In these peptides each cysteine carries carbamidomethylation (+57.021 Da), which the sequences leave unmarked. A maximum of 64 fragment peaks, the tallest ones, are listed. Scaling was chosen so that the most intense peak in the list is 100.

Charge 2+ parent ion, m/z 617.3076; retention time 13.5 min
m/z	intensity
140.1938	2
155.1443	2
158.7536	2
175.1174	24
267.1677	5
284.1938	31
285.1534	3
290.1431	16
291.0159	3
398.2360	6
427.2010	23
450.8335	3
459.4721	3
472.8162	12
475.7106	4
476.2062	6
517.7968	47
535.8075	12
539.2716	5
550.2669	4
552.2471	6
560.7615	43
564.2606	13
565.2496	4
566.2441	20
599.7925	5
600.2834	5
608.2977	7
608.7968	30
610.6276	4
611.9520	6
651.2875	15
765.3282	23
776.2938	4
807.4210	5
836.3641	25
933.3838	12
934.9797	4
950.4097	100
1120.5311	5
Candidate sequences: {"[Acetyl]-IKNANSHHDR": 0.55, "IK[Acetyl]NANSHHDR": 0.40}
Same sequence; the site is what is uncertain.
Source protein: Rho GTPase-activating protein 15 (ARHGAP15, Q53QZ3); Residues: 28-37; Protein's organism: Homo sapiens; Observed mass: 1232.601 Da
Peak assignments for the first candidate: {"175.1174": "y1", "267.1677": "b2-NH3", "284.1938": "b2", "290.1431": "y2", "398.2360": "b3", "427.2010": "y3", "475.7106": "y8++", "564.2606": "y4", "608.2977": "prec-H2O++", "608.7968": "prec-NH3++", "651.2875": "y5", "765.3282": "y6", "836.3641": "y7", "933.3838": "y8-NH3", "950.4097": "y8"}

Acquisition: This one is from Homo sapiens. The protease used was trypsin. MS/MS fragmentation: HCD.